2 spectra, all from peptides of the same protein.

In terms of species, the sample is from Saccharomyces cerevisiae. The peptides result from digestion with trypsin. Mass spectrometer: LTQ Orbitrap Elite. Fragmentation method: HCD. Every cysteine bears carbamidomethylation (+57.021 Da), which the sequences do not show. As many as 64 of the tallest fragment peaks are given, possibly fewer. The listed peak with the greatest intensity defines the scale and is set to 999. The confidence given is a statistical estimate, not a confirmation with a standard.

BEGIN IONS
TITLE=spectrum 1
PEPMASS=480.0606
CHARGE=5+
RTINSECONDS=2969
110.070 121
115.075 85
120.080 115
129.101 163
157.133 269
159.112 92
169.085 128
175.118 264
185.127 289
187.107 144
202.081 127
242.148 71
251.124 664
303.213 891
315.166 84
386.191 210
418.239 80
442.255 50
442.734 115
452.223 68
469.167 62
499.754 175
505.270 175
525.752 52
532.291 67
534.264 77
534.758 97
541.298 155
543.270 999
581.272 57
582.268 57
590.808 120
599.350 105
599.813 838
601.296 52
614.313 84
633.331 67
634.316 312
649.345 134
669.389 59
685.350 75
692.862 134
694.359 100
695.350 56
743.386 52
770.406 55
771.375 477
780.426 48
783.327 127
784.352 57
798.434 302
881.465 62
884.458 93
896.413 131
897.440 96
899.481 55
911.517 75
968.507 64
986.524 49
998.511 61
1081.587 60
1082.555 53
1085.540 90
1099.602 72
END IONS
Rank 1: IALQDKEITSVLSNLHESN(+0.98)KR
Match probability: 99%
Annotated peaks: y9 2+ at 543.270, y2 at 303.213, y10 2+ at 599.813, y6 at 771.375, y5 at 634.316, b7 at 798.434, b2 at 185.127, a2 at 157.133, y1 at 175.118, y6 2+ at 386.191, y8 2+ at 499.754, y4 at 505.270, b5 at 541.298, internal-SV at 187.107, y11 2+ at 649.345, y12 2+ at 692.862, internal-SN at 202.081, imm. H at 110.070, y10-H2O 2+ at 590.808, y7 2+ at 442.734, y9-NH3 2+ at 534.758, y7 at 884.458, internal-SV-CO at 159.112, y9 at 1085.540, internal-LSN at 315.166, y3 at 418.239, y9-H2O 2+ at 534.264, b8 at 911.517, b10 at 1099.602, internal-LQ at 242.148, internal-SNLH at 452.223, internal-HESN(+0.98) at 469.167, y8 at 998.511, b10-H2O at 1081.587, b6 at 669.389, y13 2+ at 743.386, b7-H2O at 780.426

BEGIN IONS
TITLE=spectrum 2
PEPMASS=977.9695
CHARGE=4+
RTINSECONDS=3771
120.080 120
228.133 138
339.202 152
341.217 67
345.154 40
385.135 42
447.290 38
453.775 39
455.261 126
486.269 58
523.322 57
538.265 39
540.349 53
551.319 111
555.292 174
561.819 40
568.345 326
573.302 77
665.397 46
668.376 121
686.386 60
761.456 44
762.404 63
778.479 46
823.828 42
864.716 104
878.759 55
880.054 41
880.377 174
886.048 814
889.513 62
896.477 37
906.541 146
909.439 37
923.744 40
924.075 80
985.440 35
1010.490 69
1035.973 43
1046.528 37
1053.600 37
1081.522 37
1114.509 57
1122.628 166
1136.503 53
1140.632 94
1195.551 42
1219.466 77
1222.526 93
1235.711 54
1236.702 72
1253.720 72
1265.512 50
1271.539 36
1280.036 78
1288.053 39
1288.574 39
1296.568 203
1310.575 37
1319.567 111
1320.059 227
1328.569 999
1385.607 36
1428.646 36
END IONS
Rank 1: LNLNLPLQFSLPN(+0.98)GDNSTTTNTDQNNATM(+15.99)GEETAKK
Match probability: 98%
Annotated peaks: y25 2+ at 1328.569, y25 3+ at 886.048, b5 at 568.345, y25-NH3 2+ at 1320.059, y25-CH4SO 2+ at 1296.568, b10-H2O at 1122.628, internal-PLQ at 339.202, b8 at 906.541, b2 at 228.133, b4 at 455.261, imm. F at 120.080, b5-NH3 at 551.319, y25-H2O 2+ at 1319.567, b10 at 1140.632, y23 2+ at 1222.526, y26 3+ iso1 at 924.075, y24 2+ at 1280.036, internal-PLQFS at 573.302, b11-NH3 at 1236.702, b11 at 1253.720, y9 at 1010.490, b3 at 341.217, y7 at 762.404, b8-NH3 at 889.513, internal-PLQFSL at 686.386, internal-PLQF at 486.269, y31 3+ at 1114.509, b11-H2O at 1235.711, a5 at 540.349, y21 2+ at 1136.503, b7 at 778.479, b6 at 665.397, b7-NH3 at 761.456, y19 2+ at 1035.973, y11 at 1195.551, internal-PN(+0.98)GD at 385.135, y26 3+ at 923.744, y4 at 447.290, y8 at 909.439, b9 at 1053.600, y10 at 1081.522, y24-NH3 2+ at 1271.539, y27 2+ at 1428.646, y18 2+ at 985.440

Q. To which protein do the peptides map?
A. Transcription regulatory protein SNF12 (SNF12, P53628).

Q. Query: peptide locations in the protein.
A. LNLNLPLQFSLPNGDNSTTTNTDQNNATMGEETAKK (219-254), IALQDKEITSVLSNLHESNKR (480-500).

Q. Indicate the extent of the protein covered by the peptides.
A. covered=57; length=566 residues; coverage=10%